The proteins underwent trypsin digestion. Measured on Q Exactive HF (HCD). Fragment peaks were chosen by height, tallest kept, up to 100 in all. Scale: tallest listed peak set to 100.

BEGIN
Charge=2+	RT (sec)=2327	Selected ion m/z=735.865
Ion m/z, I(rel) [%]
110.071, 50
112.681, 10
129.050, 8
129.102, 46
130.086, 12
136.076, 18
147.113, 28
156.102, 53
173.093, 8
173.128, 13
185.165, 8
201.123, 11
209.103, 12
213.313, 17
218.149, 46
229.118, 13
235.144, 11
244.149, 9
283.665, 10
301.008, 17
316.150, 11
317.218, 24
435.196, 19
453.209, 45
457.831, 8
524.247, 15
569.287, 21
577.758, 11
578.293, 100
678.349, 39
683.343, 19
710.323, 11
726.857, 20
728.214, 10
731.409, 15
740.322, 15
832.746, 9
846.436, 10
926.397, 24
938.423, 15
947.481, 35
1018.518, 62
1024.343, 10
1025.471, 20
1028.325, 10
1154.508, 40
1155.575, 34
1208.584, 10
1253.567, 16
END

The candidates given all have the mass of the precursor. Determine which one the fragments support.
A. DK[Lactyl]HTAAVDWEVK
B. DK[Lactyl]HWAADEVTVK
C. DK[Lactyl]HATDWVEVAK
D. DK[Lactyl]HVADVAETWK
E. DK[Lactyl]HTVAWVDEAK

Answer: C
Count of matched b and y ions: 8 for A, 8 for B, 19 for C, 7 for D and 9 for E.

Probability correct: 90%
Fragment matches:
mz,ion
110.071,immonium H
129.102,y1-H2O
130.086,y1-NH3
147.113,y1
173.093,int(AT)
201.123,y2-NH3
209.103,int(HA)
218.149,y2
229.118,int(VE)
316.150,b2
317.218,y3
435.196,b3-H2O
453.209,b3
524.247,b4
569.287,y10-H2O++
577.758,b9++
578.293,y10++
678.349,y11++
726.857,p-H2O++
731.409,y6
740.322,b6
846.436,y7
926.397,b7
947.481,y8
1018.518,y9
1025.471,b8
1154.508,b9
1155.575,y10
1253.567,b10